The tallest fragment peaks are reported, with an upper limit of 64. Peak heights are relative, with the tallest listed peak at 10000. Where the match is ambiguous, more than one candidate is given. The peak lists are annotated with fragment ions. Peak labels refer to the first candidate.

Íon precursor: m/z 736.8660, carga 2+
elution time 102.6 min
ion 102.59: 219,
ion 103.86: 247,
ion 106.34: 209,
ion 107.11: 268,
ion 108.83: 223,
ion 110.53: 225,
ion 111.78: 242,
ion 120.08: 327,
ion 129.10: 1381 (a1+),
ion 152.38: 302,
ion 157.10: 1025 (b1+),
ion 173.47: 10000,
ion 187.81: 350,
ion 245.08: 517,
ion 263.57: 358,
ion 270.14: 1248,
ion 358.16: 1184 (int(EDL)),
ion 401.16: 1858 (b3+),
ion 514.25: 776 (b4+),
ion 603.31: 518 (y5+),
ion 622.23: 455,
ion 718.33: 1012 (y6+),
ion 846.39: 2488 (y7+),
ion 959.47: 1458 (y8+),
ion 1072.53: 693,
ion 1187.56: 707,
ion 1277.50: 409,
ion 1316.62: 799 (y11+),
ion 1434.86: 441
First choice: [+43.0058]-LEDLLQDAVEER
Estimated confidence: strong
PTMs: carbamylation on the N-terminus | Calculated mass: 1471.7155 Da | Precursor mass error: +1.4 ppm | Explained intensity: 42% | Bond coverage: 6 of 11 | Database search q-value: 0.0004 | Neutral mass: 1471.717 Da | Stretches of unproven order: E2-D3, A8-R12

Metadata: Sampled organism(s): Labeo rohita. The sample: material: intestine tissue; treatment: vehicle (PBS injection); time: 48 hours post infection. Proteolysis: trypsin. Spectra from Orbitrap Fusion, fragmentation method HCD.